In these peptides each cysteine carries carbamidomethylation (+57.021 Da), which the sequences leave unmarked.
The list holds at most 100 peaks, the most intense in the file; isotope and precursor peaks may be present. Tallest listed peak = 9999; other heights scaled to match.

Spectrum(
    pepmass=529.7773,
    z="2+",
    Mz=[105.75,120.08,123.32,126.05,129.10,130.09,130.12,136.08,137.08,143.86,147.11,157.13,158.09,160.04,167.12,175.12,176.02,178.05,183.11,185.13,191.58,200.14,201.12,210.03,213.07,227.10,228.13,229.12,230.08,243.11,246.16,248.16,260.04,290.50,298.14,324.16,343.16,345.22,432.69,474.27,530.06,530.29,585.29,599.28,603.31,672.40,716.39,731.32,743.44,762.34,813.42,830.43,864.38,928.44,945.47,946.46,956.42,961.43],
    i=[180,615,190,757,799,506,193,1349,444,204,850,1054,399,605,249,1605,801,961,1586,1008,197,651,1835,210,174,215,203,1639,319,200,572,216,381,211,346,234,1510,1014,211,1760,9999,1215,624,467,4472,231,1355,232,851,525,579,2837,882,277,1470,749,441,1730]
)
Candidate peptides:
  LDNLEEVAR (very high)
Modified residues: none
Cleavages seen: 8 of 8
Observed mass: 1057.540 Da
Stretches of unproven order: none
Peak labels: y1-NH3+ 158.09, y1+ 175.12, int(NL-CO) 200.14, a2+ 201.12, int(NL) 228.13, b2+ 229.12, int(DN) 230.08, y2+ 246.16, b3+ 343.16, y3+ 345.22, y4+ 474.27, y5+ 603.31, y6+ 716.39, y7+ 830.43, y8-NH3+ 928.44, y8+ 945.47

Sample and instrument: Proteins were cut into peptides with trypsin. Spectra from Orbitrap Fusion. Multiply charged fragments may be listed at their singly charged m/z, since the data were charge-deconvoluted.